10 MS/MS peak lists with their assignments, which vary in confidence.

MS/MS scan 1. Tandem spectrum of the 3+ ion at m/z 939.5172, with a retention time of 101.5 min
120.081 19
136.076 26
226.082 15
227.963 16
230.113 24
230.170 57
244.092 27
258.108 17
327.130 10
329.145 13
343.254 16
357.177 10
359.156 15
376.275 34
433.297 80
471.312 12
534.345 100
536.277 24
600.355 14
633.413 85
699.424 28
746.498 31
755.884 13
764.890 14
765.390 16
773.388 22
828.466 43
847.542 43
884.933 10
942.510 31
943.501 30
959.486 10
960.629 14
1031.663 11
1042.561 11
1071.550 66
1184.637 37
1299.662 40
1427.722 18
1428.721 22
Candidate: [TMT6plex]-IQT[Formyl]VENELDQTQEALTLVTGK[TMT6plex] (confidence 0.90)
Matched peaks:
  534.345 y3+
  633.413 y4+
  433.297 y2+
  1071.550 b7+
  230.170 intact tag
  847.542 y6+
  828.466 b5+
  1299.662 b9+
  1184.637 b8+
  376.275 y1+
  746.498 y5+
  942.510 b6+
  699.424 b4+
  244.092 EN internal
  230.113 QT internal
  1428.721 b10+ isotope
  1427.722 b10+
  258.108 QT[Formyl] internal
  343.254 b1+
  226.082 EN-H2O internal
  359.156 TQE internal
  600.355 b3+
  960.629 y7+
  329.145 QEA internal
  471.312 b2+
  1031.663 y8+
  357.177 QT[Formyl]V internal

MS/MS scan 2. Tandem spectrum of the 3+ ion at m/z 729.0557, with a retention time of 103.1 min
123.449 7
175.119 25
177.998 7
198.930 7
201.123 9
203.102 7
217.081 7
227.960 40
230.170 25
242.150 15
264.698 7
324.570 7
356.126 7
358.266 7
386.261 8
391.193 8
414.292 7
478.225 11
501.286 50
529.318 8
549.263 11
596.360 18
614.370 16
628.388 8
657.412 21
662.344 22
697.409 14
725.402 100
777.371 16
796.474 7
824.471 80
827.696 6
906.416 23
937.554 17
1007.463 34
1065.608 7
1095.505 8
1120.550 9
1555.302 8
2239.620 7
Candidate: [TMT6plex]-ALEAE[Dehydrated]VLQLTEDLASSER (confidence 0.45); else [TMT6plex]-ALE[Dehydrated]AEVLQLTEDLASSER (confidence 0.40)
The fragments leave the site open.
Matched peaks for the first candidate:
  725.402 b5+
  824.471 b6+
  1007.463 y9+
  175.119 y1+
  230.170 intact tag
  906.416 y8+
  662.344 y6+
  596.360 b4-H2O+
  937.554 b7+
  777.371 y7+
  614.370 b4+
  242.150 LQ internal
  697.409 a5+
  478.225 y4+
  549.263 y5+
  1120.550 y10+
  391.193 y3+
  1065.608 b8+
  414.292 b2+
  796.474 a6+
  217.081 SE internal

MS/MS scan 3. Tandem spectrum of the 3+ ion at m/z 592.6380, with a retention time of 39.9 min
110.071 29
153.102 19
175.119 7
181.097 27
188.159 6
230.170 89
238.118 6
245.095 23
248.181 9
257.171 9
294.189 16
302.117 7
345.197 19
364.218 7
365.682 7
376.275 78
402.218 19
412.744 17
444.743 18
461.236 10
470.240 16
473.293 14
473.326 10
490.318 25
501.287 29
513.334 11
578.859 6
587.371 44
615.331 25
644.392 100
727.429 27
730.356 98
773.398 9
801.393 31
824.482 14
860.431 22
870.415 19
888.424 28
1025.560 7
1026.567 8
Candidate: [TMT6plex]-N[Deamidated]GVNDASPM[Oxidation]GPNK[TMT6plex] (confidence 0.85); else [TMT6plex]-N[Deamidated]GVNDASP[Oxidation]MGPNK[TMT6plex] (confidence 0.15)
The fragments leave the site open.
Matched peaks for the first candidate:
  644.392 y4+
  730.356 b5+
  230.170 intact tag
  376.275 y1+
  587.371 y3+
  801.393 b6+
  501.287 b3+
  888.424 b7+
  727.429 y5-CH4SO+
  490.318 y2+
  615.331 b4+
  245.095 PM[Oxidation] internal
  860.431 a7+
  402.218 b2+
  870.415 b7-H2O+
  345.197 b1+
  444.743 y6++
  412.744 y6-CH4SO++
  294.189 y3++
  473.293 a3+
  824.482 y6-CH4SO+
  773.398 a6+
  302.117 PM[Oxidation]G internal

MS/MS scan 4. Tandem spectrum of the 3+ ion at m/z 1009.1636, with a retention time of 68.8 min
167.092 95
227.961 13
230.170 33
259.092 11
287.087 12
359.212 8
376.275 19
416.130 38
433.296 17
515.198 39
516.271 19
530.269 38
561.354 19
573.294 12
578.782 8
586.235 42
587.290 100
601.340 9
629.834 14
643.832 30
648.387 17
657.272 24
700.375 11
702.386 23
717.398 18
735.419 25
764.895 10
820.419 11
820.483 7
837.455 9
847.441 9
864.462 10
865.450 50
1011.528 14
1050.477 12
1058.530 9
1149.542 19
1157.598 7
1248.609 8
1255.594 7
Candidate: [TMT6plex]-EIETYH[Carbamidomethyl]NLLEGGQEDFESSGAGK[TMT6plex] (confidence 0.90)
Matched peaks:
  587.290 b7++
  865.450 b5+
  530.269 b6++
  230.170 intact tag
  643.832 b8++
  735.419 y6+
  702.386 b4+
  561.354 y4+
  376.275 y1+
  648.387 y5+
  433.296 y2+
  1011.528 y8+
  700.375 b9++
  864.462 y7+
  764.895 b10++
  601.340 b3+
  837.455 a5+
  847.441 b5-H2O+
  359.212 b1+
  578.782 b7-NH3++
  1255.594 y10+

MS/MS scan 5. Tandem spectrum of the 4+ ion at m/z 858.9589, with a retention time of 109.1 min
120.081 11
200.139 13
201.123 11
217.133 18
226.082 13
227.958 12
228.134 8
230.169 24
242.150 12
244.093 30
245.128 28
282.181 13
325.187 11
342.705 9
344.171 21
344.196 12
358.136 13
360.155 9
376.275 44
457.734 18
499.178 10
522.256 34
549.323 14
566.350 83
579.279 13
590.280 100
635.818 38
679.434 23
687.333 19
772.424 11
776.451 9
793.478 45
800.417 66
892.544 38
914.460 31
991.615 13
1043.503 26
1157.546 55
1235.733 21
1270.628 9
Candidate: [TMT6plex]-NMDPLNENIVSLLQGSQDPFVVNIW[Trp->Kynurenin]K[TMT6plex] (confidence 0.90)
Matched peaks:
  590.280 b3+
  566.350 y2+
  800.417 b5+
  1157.546 b8+
  793.478 y4+
  376.275 y1+
  892.544 y5+
  914.460 b6+
  244.093 NE internal
  245.128 PF internal
  1043.503 b7+
  230.169 intact tag
  679.434 y3+
  1235.733 y8+
  687.333 b4+
  217.133 PF-CO internal
  549.323 y2-NH3+
  226.082 NE-H2O internal
  358.136 NEN internal
  200.139 LN-CO internal
  991.615 y6+
  344.196 PFV internal
  242.150 LQ internal
  325.187 PLN internal
  120.081 immonium F
  201.123 SL internal
  772.424 a5+
  776.451 y4-NH3+
  360.155 DPF internal
  1270.628 b9+
  228.134 LN internal

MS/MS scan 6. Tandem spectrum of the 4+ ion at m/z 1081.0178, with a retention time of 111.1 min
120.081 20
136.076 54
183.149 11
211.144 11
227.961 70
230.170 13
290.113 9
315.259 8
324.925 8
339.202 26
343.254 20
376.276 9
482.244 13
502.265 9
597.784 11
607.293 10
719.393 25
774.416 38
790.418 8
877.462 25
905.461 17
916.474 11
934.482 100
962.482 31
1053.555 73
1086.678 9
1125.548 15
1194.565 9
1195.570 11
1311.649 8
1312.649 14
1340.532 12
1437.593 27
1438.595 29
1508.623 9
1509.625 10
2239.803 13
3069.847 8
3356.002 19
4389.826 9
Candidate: [TMT6plex]-LTDSGAMGYSVIVSATASDAAPLQYLAPYSGC[Carbamidomethyl]AMGEYFR via the M+1 peak (confidence 0.60)
Matched peaks:
  934.482 a8+
  136.076 immonium Y
  774.416 b6+
  962.482 b8+
  1438.595 y12+ isotope
  1437.593 y12+
  339.202 PLQ internal
  877.462 a7+
  343.254 b1+
  120.081 immonium F
  905.461 b7+
  1125.548 b9+
  1312.649 b11+ isotope
  230.170 intact tag
  1340.532 y11+
  1195.570 b10-H2O+ isotope
  1509.625 y13+ isotope
  1508.623 y13+
  1194.565 b10-H2O+
  502.265 PLQY internal
  315.259 a1+
  1311.649 b11+

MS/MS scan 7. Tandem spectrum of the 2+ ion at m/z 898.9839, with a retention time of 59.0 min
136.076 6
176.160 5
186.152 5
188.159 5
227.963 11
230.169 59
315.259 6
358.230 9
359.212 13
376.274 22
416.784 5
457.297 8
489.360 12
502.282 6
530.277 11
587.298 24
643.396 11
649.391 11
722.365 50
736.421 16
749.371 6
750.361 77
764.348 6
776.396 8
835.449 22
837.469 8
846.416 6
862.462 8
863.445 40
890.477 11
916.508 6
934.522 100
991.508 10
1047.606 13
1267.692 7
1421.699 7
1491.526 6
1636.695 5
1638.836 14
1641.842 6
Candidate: [TMT6plex]-QGN[Deamidated]GYIPTSC[Carbamidomethyl]LK[TMT6plex] (confidence 0.50); else [TMT6plex]-Q[Deamidated]GNGYIPTSC[Carbamidomethyl]LK[TMT6plex] (confidence 0.45)
The fragments leave the site open.
Matched peaks for the first candidate:
  934.522 y6+
  750.361 b5+
  230.169 intact tag
  722.365 a5+
  863.445 b6+
  587.298 b4+
  835.449 a6+
  376.274 y1+
  736.421 y4+
  1047.606 y7+
  489.360 y2+
  649.391 y3+
  890.477 precursor-NH3++
  530.277 b3+
  358.230 b1+
  837.469 y5+
  1267.692 y9+
  1421.699 b11+
  136.076 immonium Y
  916.508 y6-H2O+
  846.416 b6-NH3+
  502.282 a3+

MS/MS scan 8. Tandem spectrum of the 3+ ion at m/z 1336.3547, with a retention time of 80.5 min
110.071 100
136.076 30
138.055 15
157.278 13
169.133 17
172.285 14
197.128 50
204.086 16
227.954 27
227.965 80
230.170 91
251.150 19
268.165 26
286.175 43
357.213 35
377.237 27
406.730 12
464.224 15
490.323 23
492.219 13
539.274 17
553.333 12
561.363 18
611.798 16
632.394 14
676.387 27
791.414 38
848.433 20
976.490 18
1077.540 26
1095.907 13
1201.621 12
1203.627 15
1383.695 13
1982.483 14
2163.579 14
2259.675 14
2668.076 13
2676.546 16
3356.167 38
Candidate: [TMT6plex]-FIADDGQTYQVN[Deamidated]YIADK[TMT6plex]NGFQPEGAHLPVAPVA via the M+2 peak (confidence 0.40); else [TMT6plex]-FIADDGQTYQVNYIADK[TMT6plex]N[Deamidated]GFQPEGAHLPVAPVA via the M+2 peak (confidence 0.40); else [TMT6plex]-FIADDGQTYQ[Deamidated]VNYIADK[TMT6plex]NGFQPEGAHLPVAPVA via the M+2 peak (confidence 0.10)
Matched peaks for the first candidate:
  110.071 immonium H
  230.170 intact tag
  197.128 PV internal
  286.175 y3+
  791.414 b5+
  357.213 y4+
  136.076 immonium Y
  676.387 b4+
  377.237 b1+
  1077.540 b8+
  268.165 y3-H2O+
  490.323 b2+
  848.433 b6+
  251.150 HL internal
  561.363 b3+
  976.490 b7+
  169.133 PV-CO internal
  1203.627 y21-NH3++
  492.219 PEGAH internal
  553.333 y6+
  1201.621 b17++

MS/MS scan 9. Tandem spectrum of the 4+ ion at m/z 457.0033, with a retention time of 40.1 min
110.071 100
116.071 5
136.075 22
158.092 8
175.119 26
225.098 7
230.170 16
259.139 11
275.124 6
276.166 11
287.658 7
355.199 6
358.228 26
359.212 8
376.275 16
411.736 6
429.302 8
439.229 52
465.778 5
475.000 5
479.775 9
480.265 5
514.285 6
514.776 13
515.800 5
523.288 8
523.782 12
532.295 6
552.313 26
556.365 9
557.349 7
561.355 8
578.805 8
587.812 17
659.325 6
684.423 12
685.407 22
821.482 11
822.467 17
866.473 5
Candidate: [TMT6plex]-QVVQ[Deamidated]HHSQVIYTR (confidence 0.70); else [TMT6plex]-Q[Deamidated]VVQHHSQVIYTR (confidence 0.25)
The fragments leave the site open.
Matched peaks for the first candidate:
  110.071 immonium H
  439.229 y3+
  552.313 y4+
  358.228 b1+
  175.119 y1+
  136.075 immonium Y
  685.407 b4+
  822.467 b5+
  587.812 b8++
  230.170 intact tag
  514.776 b7-H2O++
  523.782 b7++
  276.166 y2+
  259.139 y2-NH3+
  556.365 b3+
  429.302 a2+
  578.805 b8-H2O++
  158.092 y1-NH3+
  225.098 HS internal
  411.736 b5++
  275.124 HH internal
  866.473 y7+
  480.265 b6++

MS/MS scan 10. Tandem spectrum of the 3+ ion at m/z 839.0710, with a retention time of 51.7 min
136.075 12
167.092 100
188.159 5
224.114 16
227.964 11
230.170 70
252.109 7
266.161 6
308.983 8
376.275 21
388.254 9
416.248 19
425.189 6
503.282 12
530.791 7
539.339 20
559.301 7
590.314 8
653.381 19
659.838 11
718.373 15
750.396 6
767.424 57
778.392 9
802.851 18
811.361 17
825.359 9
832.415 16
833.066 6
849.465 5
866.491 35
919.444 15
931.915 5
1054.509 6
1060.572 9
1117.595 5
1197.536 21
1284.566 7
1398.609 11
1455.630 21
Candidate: [TMT6plex]-WSSQNSYDSNGH[Carbamidomethyl]VNNYK[TMT6plex] (confidence 0.90)
Matched peaks:
  230.170 intact tag
  767.424 y4+
  866.491 y5+
  1455.630 b11+
  1197.536 b8+
  376.275 y1+
  539.339 y2+
  416.248 b1+
  653.381 y3+
  224.114 GH[Carbamidomethyl]-CO internal
  832.415 b5+
  919.444 b6+
  718.373 b4+
  136.075 immonium Y
  503.282 b2+
  1398.609 b10+
  659.838 y9++
  1060.572 y6+
  388.254 a1+
  825.359 b12++
  590.314 b3+
  559.301 y7++
  530.791 y6++
  252.109 GH[Carbamidomethyl] internal
  1284.566 b9+
  833.066 precursor-H2O+++
  750.396 y4-NH3+
  849.465 y5-NH3+
  931.915 b14++
  1117.595 y7+

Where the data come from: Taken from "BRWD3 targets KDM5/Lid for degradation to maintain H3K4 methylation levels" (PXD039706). Origin (species): Drosophila melanogaster. Sample conditions: material: embryos; time: 18-24 h after egg laying; extract: anti-HA immunoprecipitation; mixed conditions: BRWD3-HA IP and Oregon-R control IP, 3 replicates each. Proteolysis: trypsin. Mass spectrometer: Orbitrap Fusion. Fragmentation method: HCD.